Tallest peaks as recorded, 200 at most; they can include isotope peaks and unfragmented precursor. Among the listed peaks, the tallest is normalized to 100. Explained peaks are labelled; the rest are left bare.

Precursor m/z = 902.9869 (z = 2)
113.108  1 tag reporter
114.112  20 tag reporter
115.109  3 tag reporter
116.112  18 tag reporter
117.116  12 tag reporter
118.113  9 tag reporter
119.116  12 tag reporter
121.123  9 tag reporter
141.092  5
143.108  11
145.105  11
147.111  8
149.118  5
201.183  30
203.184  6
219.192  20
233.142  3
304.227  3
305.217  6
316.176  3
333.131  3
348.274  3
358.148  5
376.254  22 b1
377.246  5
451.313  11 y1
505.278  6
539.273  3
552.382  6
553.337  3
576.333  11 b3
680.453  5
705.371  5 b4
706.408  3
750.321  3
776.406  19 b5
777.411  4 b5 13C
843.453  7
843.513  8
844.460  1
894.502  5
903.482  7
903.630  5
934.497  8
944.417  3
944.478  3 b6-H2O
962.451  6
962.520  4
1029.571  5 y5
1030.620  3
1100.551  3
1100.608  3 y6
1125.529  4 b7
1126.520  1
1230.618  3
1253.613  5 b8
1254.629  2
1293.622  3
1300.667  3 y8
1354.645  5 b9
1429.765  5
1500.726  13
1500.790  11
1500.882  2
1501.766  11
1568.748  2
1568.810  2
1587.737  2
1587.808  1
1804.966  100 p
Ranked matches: {"[+304.2054]-AEAEAWYQTK[+304.2054]": "99%"}
Molecular formula: C68[13C]14H125N19[15N]2O24 | Error: -1.3 ppm | Bond coverage: 8 of 9 | Measured neutral mass: 1803.959 Da | Residues whose order the peaks leave open: W6-Y7

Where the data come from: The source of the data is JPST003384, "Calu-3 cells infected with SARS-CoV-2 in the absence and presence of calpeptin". Biological source: Homo sapiens. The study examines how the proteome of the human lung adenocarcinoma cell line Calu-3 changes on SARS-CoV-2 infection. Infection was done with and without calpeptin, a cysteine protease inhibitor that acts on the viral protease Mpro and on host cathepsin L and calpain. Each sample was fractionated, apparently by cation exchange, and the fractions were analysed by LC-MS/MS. Experimental condition: strain: Calu-3; material: cells. Proteins were subjected to digestion with trypsin. The experiment used TripleTOF 5600 as its mass spectrometer.